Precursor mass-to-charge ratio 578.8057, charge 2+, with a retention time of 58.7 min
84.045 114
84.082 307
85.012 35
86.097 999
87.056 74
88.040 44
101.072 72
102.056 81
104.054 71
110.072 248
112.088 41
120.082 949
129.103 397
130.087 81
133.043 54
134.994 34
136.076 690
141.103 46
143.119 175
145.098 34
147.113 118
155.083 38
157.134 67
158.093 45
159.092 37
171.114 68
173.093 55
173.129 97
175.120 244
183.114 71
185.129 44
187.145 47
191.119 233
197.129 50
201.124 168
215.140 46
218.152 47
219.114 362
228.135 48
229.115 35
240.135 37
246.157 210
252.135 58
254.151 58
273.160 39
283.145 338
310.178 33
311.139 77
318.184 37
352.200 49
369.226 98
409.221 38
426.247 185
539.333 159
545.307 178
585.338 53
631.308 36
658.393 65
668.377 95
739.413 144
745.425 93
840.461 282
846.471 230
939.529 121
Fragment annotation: [(86.097, "imm. L/I"), (120.082, "imm. F"), (136.076, "imm. Y"), (283.145, "a2"), (175.120, "y1"), (846.471, "y8"), (246.157, "y2"), (545.307, "y5"), (143.119, "internal LG-CO"), (201.124, "internal SL"), (84.045, "imm. E-H2O"), (173.129, "internal SL-CO"), (745.425, "y7"), (102.056, "imm. E"), (311.139, "b2"), (183.114, "internal SL-H2O"), (171.114, "internal LG"), (658.393, "y6"), (158.093, "y1-NH3"), (112.088, "imm. R-NH3"), (273.160, "y5++")]
First choice: FYTSLGIEAR (99%)
Mods: none; Elemental formula: C53H81N13O16; Calculated monoisotopic mass: 1155.5924 Da; Error: +3.8 ppm; Bond coverage: 6 of 9; Neutral mass: 1155.597 Da; Residues the ladder does not order: F1-Y2, G6-E8
Apparently also in the isolation window: FAVTAELGPPR (2+, m/z 579.32): b2 219.114, b3 318.184, y3 369.226, y4 426.247, y5 539.333, y6 668.377, y7 739.413, y8 840.461, y9 939.529

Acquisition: The study covers Candidatus Kuenenia stuttgartensis and Candidatus Brocadia sapporoensis. Proteolysis was carried out with trypsin. Spectra were acquired by HCD fragmentation; the instrument was Q Exactive.